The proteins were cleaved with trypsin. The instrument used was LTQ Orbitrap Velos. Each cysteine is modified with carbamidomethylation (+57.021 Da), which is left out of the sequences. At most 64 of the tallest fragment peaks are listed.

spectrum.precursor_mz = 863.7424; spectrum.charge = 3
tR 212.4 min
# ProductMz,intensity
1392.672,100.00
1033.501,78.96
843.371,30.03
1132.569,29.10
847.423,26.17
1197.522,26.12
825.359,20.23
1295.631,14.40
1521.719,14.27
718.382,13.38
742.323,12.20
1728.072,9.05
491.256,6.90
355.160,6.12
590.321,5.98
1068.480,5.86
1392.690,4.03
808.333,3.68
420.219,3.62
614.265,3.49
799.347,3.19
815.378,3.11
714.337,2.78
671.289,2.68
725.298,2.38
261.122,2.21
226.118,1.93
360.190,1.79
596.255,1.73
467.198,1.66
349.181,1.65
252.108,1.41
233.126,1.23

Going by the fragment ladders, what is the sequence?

In neutral form, the 3+ precursor at m/z 863.7424 has a mass of 2588.205 Da.

y ladder as read from the C-terminus, with water plus a proton (19.018) as the base:
y 349.181: +330.163 = a gap, left open
y 420.219: +71.038 = A
y 491.256: +71.037 = A
y 590.321: +99.065 = V
y 718.382: +128.061 = Q
y 847.423: +129.041 = E
y 1033.501: +186.078 = W
y 1132.569: +99.068 = V
y 1295.631: +163.062 = Y
y 1392.690: +97.059 = P
y 1521.719: +129.029 = E
From the final y ion to the whole peptide (MH+): 1067.49 = a gap, left open

Beginning at a proton (1.007), read the b ions from the N-terminus:
b2 252.108: +251.101 = a gap that could be H + N
b4 467.198: +215.090 = a gap that could be N + T, or Q + S
b5 614.265: +147.067 = F
b6 671.289: +57.024 = G
b7 742.323: +71.034 = A
b8 843.371: +101.048 = T
b10 1068.480: +225.109 = a gap that could be P + Q
b11 1197.522: +129.042 = E

Together the steps give {251.101}{215.090}FGAT{225.109}EPYVWEQVAA{330.163}, with each open stretch written as its mass.

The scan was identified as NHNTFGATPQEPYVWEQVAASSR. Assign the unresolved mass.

251.101 = NH (calculated 251.102)
215.090 = NT (calculated 215.091)
225.109 = PQ (calculated 225.111)
330.163 = SSR (calculated 330.165)
Calculated mass 2588.204 Da; observed 2588.205 Da.

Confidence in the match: confident, 99%
Fragment matches: y9+ (1033.501) | b8+ (843.371) | y10+ (1132.569) | y8+ (847.423) | b11+ (1197.522) | b8-H2O+ (825.359) | y11+ (1295.631) | y13+ (1521.719) | y7+ (718.382) | b7+ (742.323) | y5+ (491.256) | internal-PQE (355.160) | y6+ (590.321) | b10+ (1068.480) | y12+ (1392.690) | y4+ (420.219) | b5+ (614.265) | a8+ (815.378) | internal-PQEPYV (714.337) | b6+ (671.289) | b7-NH3+ (725.298) | internal-PY (261.122) | internal-PQ (226.118) | internal-PYV (360.190) | b5-H2O+ (596.255) | b4+ (467.198) | y3+ (349.181) | b2+ (252.108) | internal-PY-CO (233.126)